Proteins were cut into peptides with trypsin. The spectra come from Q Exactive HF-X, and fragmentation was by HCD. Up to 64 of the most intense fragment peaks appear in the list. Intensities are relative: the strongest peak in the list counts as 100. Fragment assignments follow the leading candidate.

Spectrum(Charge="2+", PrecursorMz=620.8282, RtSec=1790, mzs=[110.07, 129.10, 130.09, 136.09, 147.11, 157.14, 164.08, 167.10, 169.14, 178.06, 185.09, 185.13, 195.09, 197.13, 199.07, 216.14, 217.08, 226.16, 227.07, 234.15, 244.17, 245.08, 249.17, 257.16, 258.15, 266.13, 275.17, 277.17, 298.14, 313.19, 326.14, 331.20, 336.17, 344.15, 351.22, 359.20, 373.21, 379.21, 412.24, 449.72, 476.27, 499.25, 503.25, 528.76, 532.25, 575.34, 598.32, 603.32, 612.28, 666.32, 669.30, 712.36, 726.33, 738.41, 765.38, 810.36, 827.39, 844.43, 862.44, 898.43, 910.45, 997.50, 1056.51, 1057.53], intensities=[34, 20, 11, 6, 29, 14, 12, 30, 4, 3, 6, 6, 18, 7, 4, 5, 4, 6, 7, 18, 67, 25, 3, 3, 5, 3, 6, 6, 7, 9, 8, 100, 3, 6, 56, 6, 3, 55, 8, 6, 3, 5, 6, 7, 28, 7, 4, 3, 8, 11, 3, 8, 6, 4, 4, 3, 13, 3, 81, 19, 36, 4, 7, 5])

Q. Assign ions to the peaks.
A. {"147.11": "y1 +K", "234.15": "y2 +S", "331.20": "y3 +P", "503.25": "y5 +GD", "666.32": "y6 +Y", "765.38": "y7 +V", "862.44": "y8 +P", "528.76": "y10 2+ +GH", "185.13": "b2 +AL", "379.21": "b4 +GH", "476.27": "b5 +P", "575.34": "b6 +V", "738.41": "b7 +Y", "910.45": "b9 +GD", "129.10": "y1-H2O", "130.09": "y1-NH3", "216.14": "y2-H2O", "313.19": "y3-H2O", "844.43": "y8-H2O", "157.14": "a2", "351.22": "a4", "167.10": "GH-CO internal", "169.14": "PV-CO internal", "185.09": "PS internal", "195.09": "GH internal", "197.13": "PV internal", "532.25": "PVYGD internal", "110.07": "H immonium"}

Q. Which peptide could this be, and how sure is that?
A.
  ALGHPVYGDPSK (prob. 99%)
Probably mixed in: EDVADNWHQK, charge 2, m/z 621.29; its peaks: b2 245.08, y2 275.17, b3 344.15, y3 412.24, y4 598.32, y5 712.36, y6 827.39, y7 898.43, y8 997.50